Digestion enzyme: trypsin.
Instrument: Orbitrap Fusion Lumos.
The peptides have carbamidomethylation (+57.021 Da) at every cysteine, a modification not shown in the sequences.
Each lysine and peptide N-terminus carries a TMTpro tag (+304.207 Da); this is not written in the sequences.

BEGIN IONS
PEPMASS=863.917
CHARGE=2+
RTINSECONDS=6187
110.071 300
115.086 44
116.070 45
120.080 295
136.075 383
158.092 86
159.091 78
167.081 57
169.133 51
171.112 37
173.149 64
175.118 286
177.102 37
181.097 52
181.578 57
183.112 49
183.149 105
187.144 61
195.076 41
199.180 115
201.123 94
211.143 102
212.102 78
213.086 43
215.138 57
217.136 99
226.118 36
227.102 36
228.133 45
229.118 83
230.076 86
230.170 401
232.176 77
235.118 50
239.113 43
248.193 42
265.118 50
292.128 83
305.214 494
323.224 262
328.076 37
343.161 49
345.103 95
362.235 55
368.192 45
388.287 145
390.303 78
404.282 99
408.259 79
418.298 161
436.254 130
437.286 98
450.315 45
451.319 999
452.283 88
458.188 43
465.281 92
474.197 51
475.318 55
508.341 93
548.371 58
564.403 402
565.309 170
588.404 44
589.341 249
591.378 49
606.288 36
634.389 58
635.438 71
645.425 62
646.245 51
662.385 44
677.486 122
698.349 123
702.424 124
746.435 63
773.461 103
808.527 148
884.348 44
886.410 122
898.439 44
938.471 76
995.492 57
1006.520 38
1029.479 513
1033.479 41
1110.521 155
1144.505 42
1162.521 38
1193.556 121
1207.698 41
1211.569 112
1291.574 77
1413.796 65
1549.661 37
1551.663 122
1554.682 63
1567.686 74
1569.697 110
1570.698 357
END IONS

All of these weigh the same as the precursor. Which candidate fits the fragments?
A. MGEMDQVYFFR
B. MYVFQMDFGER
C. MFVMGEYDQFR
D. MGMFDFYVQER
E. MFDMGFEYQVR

E fits best.

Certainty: very strong
Ion assignments:
175.12	y1
565.31	y4
898.44	y7
1029.48	y8
1144.51	y9
1291.57	y10
436.25	b1
698.35	b3
886.41	b5
1033.48	b6
1162.52	b7
158.09	y1-NH3
408.26	a1
120.08	imm(F)
136.08	imm(Y)
305.21	cleaved tag